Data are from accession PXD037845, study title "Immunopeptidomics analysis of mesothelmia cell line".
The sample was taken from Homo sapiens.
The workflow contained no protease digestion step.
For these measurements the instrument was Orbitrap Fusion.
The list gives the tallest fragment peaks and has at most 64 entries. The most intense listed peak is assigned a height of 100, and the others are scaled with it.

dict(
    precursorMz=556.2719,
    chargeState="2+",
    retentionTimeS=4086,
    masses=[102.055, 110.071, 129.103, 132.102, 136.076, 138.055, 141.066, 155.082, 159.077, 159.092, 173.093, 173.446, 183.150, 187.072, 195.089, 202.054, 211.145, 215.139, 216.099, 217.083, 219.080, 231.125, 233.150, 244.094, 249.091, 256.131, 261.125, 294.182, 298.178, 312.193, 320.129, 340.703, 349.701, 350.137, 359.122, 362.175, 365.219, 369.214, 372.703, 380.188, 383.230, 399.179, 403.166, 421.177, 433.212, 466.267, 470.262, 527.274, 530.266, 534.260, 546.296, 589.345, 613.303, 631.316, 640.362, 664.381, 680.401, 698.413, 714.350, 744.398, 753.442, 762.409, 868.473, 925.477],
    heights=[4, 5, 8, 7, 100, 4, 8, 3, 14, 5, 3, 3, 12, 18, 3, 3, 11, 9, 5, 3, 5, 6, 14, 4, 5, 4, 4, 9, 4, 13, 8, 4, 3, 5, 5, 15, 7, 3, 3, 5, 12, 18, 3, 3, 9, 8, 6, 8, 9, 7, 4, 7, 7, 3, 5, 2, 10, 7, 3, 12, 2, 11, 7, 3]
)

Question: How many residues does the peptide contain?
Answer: Length: 10 residues.

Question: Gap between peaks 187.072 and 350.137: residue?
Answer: gap=163.065; residue=tyrosine (Y); residue mass=163.063

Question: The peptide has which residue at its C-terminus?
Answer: Leucine or isoleucine (L/I)

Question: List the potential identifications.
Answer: GEYPLTAM[Oxidation]TL, probability 0.99

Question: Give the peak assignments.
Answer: 136.08 imm. Y, 187.07 b2, 362.18 y3-H2O, 159.08 a2, 233.15 y2, 312.19 internal PLT, 744.40 y7-H2O, 383.23 internal PLTA, 183.15 internal PL-CO, 211.15 internal PL, 762.41 y7, 215.14 y2-H2O, 433.21 y4-H2O, 294.18 internal PLT-H2O, 530.27 internal PLTAM[Oxidation], 320.13 internal TAM[Oxidation], 132.10 y1, 698.41 y7-CH4SO, 534.26 y5-H2O, 249.09 internal M[Oxidation]T, 350.14 b3, 219.08 internal AM[Oxidation], 380.19 y3, 261.13 internal YP, 102.06 imm. E, 631.32 internal PLTAM[Oxidation]T, 421.18 internal TAM[Oxidation]T, 714.35 b7-H2O, 155.08 internal TA-H2O, 925.48 y8, 173.09 internal TA
Likely also present: NEDLIKHGW/2 at m/z 556.28, with 244.09 b2, 359.12 b3, 399.18 y3, 527.27 y4, 640.36 y5, 753.44 y6, 868.47 y7